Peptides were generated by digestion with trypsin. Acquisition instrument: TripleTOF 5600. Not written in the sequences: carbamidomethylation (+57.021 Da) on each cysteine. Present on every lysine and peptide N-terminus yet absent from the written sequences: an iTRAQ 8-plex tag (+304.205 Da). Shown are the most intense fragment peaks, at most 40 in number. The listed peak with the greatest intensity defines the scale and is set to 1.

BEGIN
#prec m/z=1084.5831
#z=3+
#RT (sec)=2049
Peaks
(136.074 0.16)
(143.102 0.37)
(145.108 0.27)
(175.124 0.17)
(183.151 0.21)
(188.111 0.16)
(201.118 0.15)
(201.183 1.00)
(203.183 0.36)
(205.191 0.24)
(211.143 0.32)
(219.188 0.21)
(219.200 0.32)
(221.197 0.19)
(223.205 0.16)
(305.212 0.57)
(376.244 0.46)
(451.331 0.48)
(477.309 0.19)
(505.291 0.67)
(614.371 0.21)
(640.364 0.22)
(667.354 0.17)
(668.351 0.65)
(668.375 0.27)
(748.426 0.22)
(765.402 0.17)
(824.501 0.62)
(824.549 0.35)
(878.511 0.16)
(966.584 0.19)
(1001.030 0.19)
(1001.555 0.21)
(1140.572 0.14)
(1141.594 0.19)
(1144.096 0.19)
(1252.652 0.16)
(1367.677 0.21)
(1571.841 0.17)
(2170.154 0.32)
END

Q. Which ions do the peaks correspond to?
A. y1 = 451.331; y2 = 614.371; y4 = 824.501; y6 = 966.584; y9 = 1252.652; b1 = 376.244; b2 = 505.291; b3 = 668.351; b4 = 765.402; b5 = 878.511; b7 = 1140.572; a2 = 477.309; a3 = 640.364; Imm-Y = 136.074; cleaved tag = 305.212; b7 M+1 = 1141.594

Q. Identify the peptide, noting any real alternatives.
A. AEYPIFDKVDVNGNDAAPLYK
Match confidence: almost certain

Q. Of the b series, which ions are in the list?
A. b1, b2, b3, b4, b5 and b7.

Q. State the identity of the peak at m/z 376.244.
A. m/z 376.244 is labelled b1, which refers to the first residue (A), charge 1+.